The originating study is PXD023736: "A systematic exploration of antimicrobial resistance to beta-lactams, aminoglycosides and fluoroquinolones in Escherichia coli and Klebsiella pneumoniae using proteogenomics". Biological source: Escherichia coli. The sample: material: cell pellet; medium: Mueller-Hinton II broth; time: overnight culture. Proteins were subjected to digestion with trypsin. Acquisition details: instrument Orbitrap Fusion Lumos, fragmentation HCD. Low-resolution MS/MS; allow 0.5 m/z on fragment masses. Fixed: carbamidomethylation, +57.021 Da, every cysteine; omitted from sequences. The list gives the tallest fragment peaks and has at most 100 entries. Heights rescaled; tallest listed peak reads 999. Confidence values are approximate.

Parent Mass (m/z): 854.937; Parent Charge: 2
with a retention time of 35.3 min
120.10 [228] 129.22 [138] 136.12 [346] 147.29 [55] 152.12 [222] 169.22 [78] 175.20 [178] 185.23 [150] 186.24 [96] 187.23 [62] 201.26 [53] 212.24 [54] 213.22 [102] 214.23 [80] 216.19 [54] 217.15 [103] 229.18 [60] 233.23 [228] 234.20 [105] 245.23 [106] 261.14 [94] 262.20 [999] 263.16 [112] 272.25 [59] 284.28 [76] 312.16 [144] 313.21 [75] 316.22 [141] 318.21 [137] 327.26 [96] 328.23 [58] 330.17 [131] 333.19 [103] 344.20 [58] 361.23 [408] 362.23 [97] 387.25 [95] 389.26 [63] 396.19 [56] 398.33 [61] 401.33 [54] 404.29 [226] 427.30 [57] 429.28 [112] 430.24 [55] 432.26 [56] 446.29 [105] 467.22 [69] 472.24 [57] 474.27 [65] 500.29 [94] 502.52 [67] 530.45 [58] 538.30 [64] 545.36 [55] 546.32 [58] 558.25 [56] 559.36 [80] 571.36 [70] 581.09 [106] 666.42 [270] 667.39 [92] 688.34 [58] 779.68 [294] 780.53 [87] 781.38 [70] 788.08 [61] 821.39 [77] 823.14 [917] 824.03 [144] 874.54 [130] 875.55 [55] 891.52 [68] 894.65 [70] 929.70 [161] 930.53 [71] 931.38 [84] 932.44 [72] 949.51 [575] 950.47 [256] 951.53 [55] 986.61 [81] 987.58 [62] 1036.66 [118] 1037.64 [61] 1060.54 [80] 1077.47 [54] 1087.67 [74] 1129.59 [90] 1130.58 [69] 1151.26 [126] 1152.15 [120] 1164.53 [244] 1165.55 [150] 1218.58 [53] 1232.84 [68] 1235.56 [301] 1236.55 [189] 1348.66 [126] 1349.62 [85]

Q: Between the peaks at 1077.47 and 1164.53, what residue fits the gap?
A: Observed 87.06, residue mass 87.03, matched to serine (S).

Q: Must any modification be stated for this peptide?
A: Nope.

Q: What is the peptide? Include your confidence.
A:
#1 FNVLASQPADFDRTK | 0.99

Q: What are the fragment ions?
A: 147.29 y1 | 404.29 y3 | 666.42 y5 | 949.51 y8 | 1077.47 y9 | 1164.53 y10 | 1235.56 y11 | 1348.66 y12 | 262.20 b2 | 361.23 b3 | 474.27 b4 | 545.36 b5 | 129.22 y1-H2O | 387.25 y3-NH3 | 1060.54 y9-NH3 | 1218.58 y11-NH3 | 245.23 b2-NH3 | 344.20 b3-NH3 | 333.19 a3 | 446.29 a4 | 362.23 b3 isotope | 667.39 y5 isotope | 950.47 y8 isotope | 1165.55 y10 isotope | 1236.55 y11 isotope | 1349.62 y12 isotope

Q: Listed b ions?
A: b2, b3, b4 and b5.

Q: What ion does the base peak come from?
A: Peak m/z 262.20 -> b2: the first 2 residues (FN), charge 1+.

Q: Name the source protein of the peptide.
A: Ribose import binding protein RbsB (rbsB, A0A9Q6ZBX8), residues 179 to 193.

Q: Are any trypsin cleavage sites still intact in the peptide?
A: The enzyme failed to cut after R13, giving a count of 1.